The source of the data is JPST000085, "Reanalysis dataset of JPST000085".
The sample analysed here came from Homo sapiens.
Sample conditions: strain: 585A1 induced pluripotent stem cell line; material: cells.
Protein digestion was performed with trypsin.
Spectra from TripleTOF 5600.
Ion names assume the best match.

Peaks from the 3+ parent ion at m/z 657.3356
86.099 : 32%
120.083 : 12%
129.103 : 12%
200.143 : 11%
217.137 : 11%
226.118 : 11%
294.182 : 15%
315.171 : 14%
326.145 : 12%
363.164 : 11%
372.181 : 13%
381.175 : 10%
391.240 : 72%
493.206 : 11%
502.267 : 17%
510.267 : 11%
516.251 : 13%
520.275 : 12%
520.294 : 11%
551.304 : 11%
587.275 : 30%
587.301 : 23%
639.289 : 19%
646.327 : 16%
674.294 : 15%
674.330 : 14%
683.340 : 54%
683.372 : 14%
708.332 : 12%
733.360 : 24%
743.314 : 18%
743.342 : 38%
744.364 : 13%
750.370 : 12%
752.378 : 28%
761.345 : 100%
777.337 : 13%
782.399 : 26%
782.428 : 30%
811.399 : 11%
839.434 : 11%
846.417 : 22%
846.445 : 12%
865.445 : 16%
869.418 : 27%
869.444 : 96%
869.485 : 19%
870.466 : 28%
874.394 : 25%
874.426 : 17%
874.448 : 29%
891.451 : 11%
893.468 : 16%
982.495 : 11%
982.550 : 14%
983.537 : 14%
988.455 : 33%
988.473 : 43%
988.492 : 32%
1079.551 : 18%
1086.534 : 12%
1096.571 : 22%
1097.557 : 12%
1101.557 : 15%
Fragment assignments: 86.099: L/I immonium, 120.083: F immonium, 129.103: y1-H2O, 294.182: y2, 381.175: b7++, 391.240: y3, 502.267: y4-H2O, 516.251: b4, 520.275: y4, 587.275: b5, 683.340: y5, 743.342: b7-H2O, 761.345: b7, 782.399: y6, 869.444: y7, 874.426: b8, 988.473: b9, 1079.551: y9-NH3, 1096.571: y9, 1101.557: b10
Proposed sequence: RETEASSINLSVYEPFK 99%
Chemical formula: C87H136N22O30; Theoretical neutral mass: 1968.9793 Da; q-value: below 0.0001; Observed mass: 1968.985 Da; Order taken from the database: R1-E4, F16-K17